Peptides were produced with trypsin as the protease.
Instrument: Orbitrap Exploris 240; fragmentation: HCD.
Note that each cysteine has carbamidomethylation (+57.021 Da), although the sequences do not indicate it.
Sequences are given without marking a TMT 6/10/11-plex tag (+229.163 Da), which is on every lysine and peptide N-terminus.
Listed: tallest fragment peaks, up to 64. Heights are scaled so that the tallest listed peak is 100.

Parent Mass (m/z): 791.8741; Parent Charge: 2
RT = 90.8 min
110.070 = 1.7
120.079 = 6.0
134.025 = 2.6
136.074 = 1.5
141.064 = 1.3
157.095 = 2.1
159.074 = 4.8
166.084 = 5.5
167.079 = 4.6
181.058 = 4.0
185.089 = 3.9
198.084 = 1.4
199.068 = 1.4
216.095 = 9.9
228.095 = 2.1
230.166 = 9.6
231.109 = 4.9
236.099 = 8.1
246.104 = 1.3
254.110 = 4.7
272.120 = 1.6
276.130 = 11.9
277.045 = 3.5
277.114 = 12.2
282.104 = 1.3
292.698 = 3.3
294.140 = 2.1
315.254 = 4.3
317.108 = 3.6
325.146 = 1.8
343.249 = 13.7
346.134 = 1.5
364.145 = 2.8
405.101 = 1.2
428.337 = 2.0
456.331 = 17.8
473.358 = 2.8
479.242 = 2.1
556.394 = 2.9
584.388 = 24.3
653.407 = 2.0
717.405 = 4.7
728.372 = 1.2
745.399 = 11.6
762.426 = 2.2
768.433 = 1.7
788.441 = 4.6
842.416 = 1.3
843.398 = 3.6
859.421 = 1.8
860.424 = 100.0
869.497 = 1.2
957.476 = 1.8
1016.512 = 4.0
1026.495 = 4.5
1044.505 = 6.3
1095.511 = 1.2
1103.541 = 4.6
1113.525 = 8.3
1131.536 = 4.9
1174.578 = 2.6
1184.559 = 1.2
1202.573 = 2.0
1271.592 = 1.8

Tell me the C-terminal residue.
Phenylalanine, F.

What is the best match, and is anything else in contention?
LLQ(deam)CDPSSASQF
Reliability: 90%

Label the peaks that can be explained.
120.079 (Imm-F), 141.064 (int SA-H2O), 157.095 (int PS-CO), 159.074 (int SA), 166.084 (y1), 167.079 (int PS-H2O), 185.089 (int PS), 198.084 (int SQ-H2O), 216.095 (int SQ), 228.095 (int SSA-H2O), 230.166 (cleaved tag), 246.104 (int SSA), 254.110 (int PSS-H2O), 272.120 (int PSS), 276.130 (y2-H2O), 277.114 (y2-NH3), 294.140 (y2), 315.254 (a1), 343.249 (b1), 364.145 (y3-NH3), 405.101 (int Q(deam)CD), 428.337 (a2), 456.331 (b2), 717.405 (a4), 728.372 (b4-NH3), 745.399 (b4), 842.416 (b5-H2O), 843.398 (b5-NH3), 860.424 (b5), 957.476 (b6), 1016.512 (a7), 1026.495 (b7-H2O), 1044.505 (b7), 1103.541 (a8), 1113.525 (b8-H2O), 1131.536 (b8), 1174.578 (a9), 1184.559 (b9-H2O), 1202.573 (b9), 1271.592 (b10-H2O)

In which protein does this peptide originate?
Neuron-specific calcium-binding protein hippocalcin (Hpca, P84075), residues 182 to 193 (shared; other genes: 1).

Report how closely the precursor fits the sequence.
Calc. m/z 791.8847, error -13.3 ppm.